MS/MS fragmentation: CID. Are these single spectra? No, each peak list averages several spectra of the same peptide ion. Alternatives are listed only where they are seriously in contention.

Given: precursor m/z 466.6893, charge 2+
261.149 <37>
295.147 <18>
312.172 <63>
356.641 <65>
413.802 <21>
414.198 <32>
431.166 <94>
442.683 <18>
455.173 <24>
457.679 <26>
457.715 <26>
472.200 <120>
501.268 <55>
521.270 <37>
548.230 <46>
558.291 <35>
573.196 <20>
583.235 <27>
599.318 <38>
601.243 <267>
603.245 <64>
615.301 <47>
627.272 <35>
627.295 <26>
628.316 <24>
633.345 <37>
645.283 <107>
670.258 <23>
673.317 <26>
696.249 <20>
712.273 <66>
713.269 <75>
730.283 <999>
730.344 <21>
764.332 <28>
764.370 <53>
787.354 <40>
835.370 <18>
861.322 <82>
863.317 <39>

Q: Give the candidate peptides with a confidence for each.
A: AMEEC[Carbamidomethyl]HR (0.99)

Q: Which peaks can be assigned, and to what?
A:
ion	m/z
y2 +HR	312.17
y3 +C[Carbamidomethyl]	472.20
y4 +E	601.24
y5 +E	730.28
y6 +M	861.32
y6^2	431.17
y2-17	295.15
y3-17	455.17
y4-18	583.24
y5-18	712.27
y5-18^2	356.64
precursor-18^2	457.68

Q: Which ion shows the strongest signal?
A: The signal at m/z 730.283 corresponds to y5, namely the last 5 residues (EECHR), charge 1+.

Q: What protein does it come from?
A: Deoxymugineic acid synthase 1 (DMAS1, B4F9A4), residues 142 to 148.

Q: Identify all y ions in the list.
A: y2, y3, y4, y5 and y6.

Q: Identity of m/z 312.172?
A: The peak at m/z 312.172 is assigned to y2, which represents the last 2 residues (HR), charge 1+.